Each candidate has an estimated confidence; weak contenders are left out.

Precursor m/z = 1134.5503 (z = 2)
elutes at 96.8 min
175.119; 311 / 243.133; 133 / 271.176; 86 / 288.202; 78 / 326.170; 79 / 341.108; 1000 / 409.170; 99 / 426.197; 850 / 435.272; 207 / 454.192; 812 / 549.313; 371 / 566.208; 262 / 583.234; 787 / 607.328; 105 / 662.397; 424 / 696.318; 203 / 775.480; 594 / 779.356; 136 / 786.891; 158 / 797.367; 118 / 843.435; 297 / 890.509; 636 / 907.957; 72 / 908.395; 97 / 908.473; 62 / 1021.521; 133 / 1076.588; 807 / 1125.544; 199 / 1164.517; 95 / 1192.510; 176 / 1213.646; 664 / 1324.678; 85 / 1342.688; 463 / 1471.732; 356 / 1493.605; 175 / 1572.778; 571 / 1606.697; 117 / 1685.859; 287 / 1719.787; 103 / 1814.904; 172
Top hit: [Gln->pyro-Glu]-QDNLELTEEHWDIINFLR
Reliability: confident
Not ruled out: none
Modifications: cyclisation to pyroglutamate on the N-terminus | Chemical formula: C102H150N26O33 | Theoretical neutral mass: 2267.0859 Da | Mass error: +0.1 ppm | Matched intensity: 98% | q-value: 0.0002 | From protein: Sulfurtransferase (THSYN_22520, A0A2K8UCX9) | Position in protein: 37-54
Identified fragments: 175.12 = y1 | 288.20 = y2 | 435.27 = y3 | 549.31 = y4 | 662.40 = y5 | 775.48 = y6 | 890.51 = y7 | 1076.59 = y8 | 1213.65 = y9 | 607.33 = y9^2+ | 1342.69 = y10 | 1471.73 = y11 | 1572.78 = y12 | 786.89 = y12^2+ | 1685.86 = y13 | 843.44 = y13^2+ | 1814.90 = y14 | 907.96 = y14^2+ | 1021.52 = y16^2+ | 341.11 = b3 | 454.19 = b4 | 583.23 = b5 | 696.32 = b6 | 797.37 = b7 | 1192.51 = b10 | 1493.61 = b12 | 1606.70 = b13 | 1719.79 = b14 | 271.18 = y2-NH3 | 1324.68 = y10-H2O | 566.21 = b5-NH3 | 779.36 = b7-H2O | 908.40 = b8-H2O | 426.20 = a4 | 1164.52 = a10 | 1125.54 = precursor-H2O^2+ | 243.13 = internal-LE

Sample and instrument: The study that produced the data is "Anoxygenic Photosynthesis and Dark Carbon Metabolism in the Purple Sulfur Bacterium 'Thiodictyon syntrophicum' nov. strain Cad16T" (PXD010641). Species of origin: Candidatus Thiodictyon syntrophicum str. Cad16. Cleaved with trypsin. Spectra were acquired by HCD fragmentation; the instrument was Q Exactive.